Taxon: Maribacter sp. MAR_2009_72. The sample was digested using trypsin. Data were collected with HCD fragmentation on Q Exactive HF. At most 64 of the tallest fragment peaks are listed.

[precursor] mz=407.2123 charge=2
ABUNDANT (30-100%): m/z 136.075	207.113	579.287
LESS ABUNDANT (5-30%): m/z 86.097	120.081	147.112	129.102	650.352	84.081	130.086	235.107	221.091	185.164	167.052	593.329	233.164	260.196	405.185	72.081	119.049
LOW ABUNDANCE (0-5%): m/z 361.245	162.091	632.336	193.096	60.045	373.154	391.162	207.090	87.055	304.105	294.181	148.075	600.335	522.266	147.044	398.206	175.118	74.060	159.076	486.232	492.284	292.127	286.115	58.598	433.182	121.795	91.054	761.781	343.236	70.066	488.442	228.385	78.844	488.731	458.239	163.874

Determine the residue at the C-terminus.
K = lysine.

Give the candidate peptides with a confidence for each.
YGTMTIK
Est. probability: 99%

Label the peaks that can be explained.
147.112 = y1; 260.196 = y2; 361.245 = y3; 492.284 = y4; 593.329 = y5; 650.352 = y6; 221.091 = b2; 129.102 = y1-H2O; 130.086 = y1-NH3; 343.236 = y3-H2O; 632.336 = y6-H2O; 193.096 = a2; 398.206 = precursor-H2O 2+; 159.076 = internal GT; 391.162 = internal GTMT; 74.060 = imm. T; 84.081 = imm. K-NH3; 86.097 = imm. L/I; 136.075 = imm. Y

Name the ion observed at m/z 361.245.
The signal at m/z 361.245 corresponds to y3, namely the last 3 residues (TIK), charge 1+.

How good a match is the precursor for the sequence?
The calculated value is m/z 407.2124, and the resulting error is -0.2 ppm.